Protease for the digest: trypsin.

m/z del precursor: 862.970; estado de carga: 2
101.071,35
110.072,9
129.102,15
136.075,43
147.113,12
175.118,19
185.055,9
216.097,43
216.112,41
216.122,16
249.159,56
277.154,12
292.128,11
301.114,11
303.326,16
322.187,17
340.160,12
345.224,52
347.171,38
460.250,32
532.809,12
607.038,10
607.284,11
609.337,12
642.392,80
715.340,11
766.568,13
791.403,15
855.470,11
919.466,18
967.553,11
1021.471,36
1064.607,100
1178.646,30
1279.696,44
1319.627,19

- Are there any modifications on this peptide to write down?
  Negative.

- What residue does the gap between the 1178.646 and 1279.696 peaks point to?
  Measured gap 101.050 versus residue mass 101.048: a match to threonine (T).

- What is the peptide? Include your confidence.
  - FAQVTNPPIDPIREK 0.99

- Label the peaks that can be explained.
  101.071: imm Q
129.102: y1-18
147.113: y1
347.171: b3
532.809: y9^2
642.392: y5
967.553: y8
1064.607: y9
1178.646: y10
1279.696: y11

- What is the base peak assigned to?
  The signal at m/z 1064.607 is annotated y9: the last 9 residues (PPIDPIREK), charge 1+.

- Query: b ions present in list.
  b3.